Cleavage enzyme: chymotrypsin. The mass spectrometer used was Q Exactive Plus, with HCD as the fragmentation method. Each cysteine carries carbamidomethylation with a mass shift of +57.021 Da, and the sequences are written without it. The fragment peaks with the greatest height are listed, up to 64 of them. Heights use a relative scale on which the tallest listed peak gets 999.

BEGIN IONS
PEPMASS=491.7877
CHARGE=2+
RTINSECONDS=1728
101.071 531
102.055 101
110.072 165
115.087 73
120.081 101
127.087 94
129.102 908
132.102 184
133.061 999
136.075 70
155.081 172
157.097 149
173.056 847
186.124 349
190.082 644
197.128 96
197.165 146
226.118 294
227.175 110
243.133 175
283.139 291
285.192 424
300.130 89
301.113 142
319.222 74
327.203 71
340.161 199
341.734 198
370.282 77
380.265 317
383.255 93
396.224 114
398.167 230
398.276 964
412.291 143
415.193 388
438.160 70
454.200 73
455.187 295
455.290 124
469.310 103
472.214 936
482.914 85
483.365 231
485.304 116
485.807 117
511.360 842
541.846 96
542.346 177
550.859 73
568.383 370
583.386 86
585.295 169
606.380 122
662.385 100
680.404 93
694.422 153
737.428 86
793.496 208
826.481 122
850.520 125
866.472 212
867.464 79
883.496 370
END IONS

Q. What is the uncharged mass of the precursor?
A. The m/z less the proton mass (1.00728), all multiplied by 2, is 981.561 Da.

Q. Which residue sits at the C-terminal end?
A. The residue is asparagine (N).

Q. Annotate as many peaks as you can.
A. 133.061 -> y_1, 190.082 -> y_2, 415.193 -> y_4, 472.214 -> y_5, 585.295 -> y_6, 826.481 -> y_8, 883.496 -> y_9, 157.097 -> b_2, 285.192 -> b_3, 398.276 -> b_4, 511.360 -> b_5, 568.383 -> b_6, 793.496 -> b_8, 850.520 -> b_9, 173.056 -> y_2-NH3, 300.130 -> y_3-H2O, 301.113 -> y_3-NH3, 398.167 -> y_4-NH3, 455.187 -> y_5-NH3, 866.472 -> y_9-NH3, 380.265 -> b_4-H2O, 129.102 -> a_2, 370.282 -> a_4, 483.365 -> a_5, 127.087 -> GP-CO internal, 155.081 -> GP internal, 186.124 -> GK internal, 226.118 -> PQ internal, 227.175 -> IL internal, 283.139 -> GPQ internal, 340.161 -> GPQG internal, 396.224 -> LGPQ internal, 412.291 -> GKIL internal, 101.071 -> immonium Q

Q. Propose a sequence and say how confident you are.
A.
#1 VGKILGPQGN (0.99)